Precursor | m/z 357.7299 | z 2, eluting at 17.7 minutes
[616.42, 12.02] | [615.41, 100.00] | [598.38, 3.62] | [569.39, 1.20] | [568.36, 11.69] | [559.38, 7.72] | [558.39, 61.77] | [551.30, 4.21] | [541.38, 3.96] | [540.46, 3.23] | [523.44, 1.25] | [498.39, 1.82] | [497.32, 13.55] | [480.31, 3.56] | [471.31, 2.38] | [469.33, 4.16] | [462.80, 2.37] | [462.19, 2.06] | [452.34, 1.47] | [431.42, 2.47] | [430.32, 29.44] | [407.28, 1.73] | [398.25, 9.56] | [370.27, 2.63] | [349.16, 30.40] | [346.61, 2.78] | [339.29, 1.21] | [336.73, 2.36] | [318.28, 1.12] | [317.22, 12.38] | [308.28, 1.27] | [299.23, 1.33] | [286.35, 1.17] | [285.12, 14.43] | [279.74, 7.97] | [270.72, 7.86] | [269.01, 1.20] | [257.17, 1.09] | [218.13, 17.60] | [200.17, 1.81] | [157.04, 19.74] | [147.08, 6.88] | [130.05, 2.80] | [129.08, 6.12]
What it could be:
1. VGQLVAK (prob. 0.99)
PTMs: none
Formula: C32H59N9O9
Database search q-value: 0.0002
Taxon: Clostridioides difficile
Residues the ladder does not order: none
Annotation:
y1 147.08
y2 218.13
y3 317.22
y4 430.32
y5 558.39
y5++ 279.74
y6 615.41
b2 157.04
b3 285.12
b4 398.25
b5 497.32
b6 568.36
y5-NH3 541.38
y6-NH3 598.38
b5-NH3 480.31
b6-NH3 551.30
a4 370.27
a5 469.33
precursor-H2O++ 349.16
y4 isotope 431.42
b5 isotope 498.39
y5 isotope 559.38
b6 isotope 569.39
y6 isotope 616.42

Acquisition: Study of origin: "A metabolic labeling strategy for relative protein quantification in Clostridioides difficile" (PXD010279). Sample species: Clostridioides difficile 630. enzyme=trypsin. Run on LTQ Orbitrap Velos, fragmented with CID. Fragment masses are of low resolution, good to about 0.5 m/z.